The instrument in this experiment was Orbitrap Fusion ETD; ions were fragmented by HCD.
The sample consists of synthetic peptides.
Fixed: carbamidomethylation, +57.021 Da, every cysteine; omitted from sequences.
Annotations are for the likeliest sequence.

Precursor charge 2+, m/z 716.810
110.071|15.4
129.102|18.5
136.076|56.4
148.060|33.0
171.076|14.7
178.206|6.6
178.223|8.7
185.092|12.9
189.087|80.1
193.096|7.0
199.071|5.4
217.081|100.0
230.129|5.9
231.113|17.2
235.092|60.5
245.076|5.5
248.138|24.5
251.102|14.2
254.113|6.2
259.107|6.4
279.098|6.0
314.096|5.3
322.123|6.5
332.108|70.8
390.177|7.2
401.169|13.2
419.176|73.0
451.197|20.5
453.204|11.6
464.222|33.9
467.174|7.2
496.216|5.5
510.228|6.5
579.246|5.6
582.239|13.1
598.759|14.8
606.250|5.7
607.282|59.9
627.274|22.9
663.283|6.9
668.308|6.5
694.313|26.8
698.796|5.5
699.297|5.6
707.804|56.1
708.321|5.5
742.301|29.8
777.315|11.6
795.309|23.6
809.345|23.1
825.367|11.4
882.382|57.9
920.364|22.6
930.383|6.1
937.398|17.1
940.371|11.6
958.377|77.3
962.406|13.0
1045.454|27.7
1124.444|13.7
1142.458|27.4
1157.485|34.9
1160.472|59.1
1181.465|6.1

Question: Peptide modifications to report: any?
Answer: No, nothing to report.

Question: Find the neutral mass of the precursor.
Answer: First m/z − 1.00728, then × 2: 1431.605 Da.

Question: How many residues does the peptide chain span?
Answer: Number of residues: 13.

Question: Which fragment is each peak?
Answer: 607.28 is y_6+, 136.08 is Y immonium, 707.80 is precursor-H2O++, 1157.49 is y_11+, 694.31 is y_7+, 248.14 is a_2+, 809.35 is y_8+, 920.36 is y_9-NH3+, 937.40 is y_9+, 110.07 is H immonium, 598.76 is b_11-H2O++, 962.41 is b_9-H2O+, 453.20 is y_4+, 663.28 is b_12-H2O++, 510.23 is y_5+, 259.11 is b_2-NH3+, 579.25 is y_11++, 496.22 is b_4+

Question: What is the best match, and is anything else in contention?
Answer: QFGYQDSPGPHEA (prob. 99%)

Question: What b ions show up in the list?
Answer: b4.